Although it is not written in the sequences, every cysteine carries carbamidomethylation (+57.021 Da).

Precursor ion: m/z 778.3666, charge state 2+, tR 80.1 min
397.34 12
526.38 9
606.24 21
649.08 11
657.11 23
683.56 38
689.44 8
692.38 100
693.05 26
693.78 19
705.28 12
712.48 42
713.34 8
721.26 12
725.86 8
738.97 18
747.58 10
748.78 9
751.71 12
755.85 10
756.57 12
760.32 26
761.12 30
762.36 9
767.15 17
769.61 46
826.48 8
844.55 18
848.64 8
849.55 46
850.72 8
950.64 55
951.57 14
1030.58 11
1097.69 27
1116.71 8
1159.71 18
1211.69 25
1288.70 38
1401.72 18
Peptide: GDATNFTHWEELK(+8.01) - very high, 99%
Mods: a heavy SILAC label on K13 | Explained intensity: 70% | Bonds covered: 11 of 12 | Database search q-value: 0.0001 | From protein: Glucose-6-phosphate 1-dehydrogenase (zwf, A0A0H3KGM7) | Protein positions: 433-445 | Measured neutral mass: 1554.719 Da | Stretches of unproven order: G1-D2
Explained peaks:
397.34 12 y3
526.38 9 y4
606.24 21 b6 or y9++
649.08 11 ?
657.11 23 y10++
683.56 38 y11-H2O++
689.44 8 b7-H2O
692.38 100 y11++
693.05 26 ?
693.78 19 ?
705.28 12 ?
712.48 42 y5
713.34 8 y5 isotope
721.26 12 ?
725.86 8 ?
738.97 18 ?
747.58 10 ?
748.78 9 ?
751.71 12 ?
755.85 10 ?
756.57 12 ?
760.32 26 ?
761.12 30 ?
762.36 9 ?
767.15 17 ?
769.61 46 parent-H2O++
826.48 8 b8-H2O
844.55 18 b8
848.64 8 ?
849.55 46 y6
850.72 8 y6 isotope
950.64 55 y7
951.57 14 y7 isotope
1030.58 11 b9
1097.69 27 y8
1116.71 8 ?
1159.71 18 b10
1211.69 25 y9
1288.70 38 b11
1401.72 18 b12

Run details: Sample organism: Staphylococcus aureus subsp. aureus str. Newman. The protease here was trypsin. Precursor fragmentation: CID. Fragment tolerance: 0.5 m/z.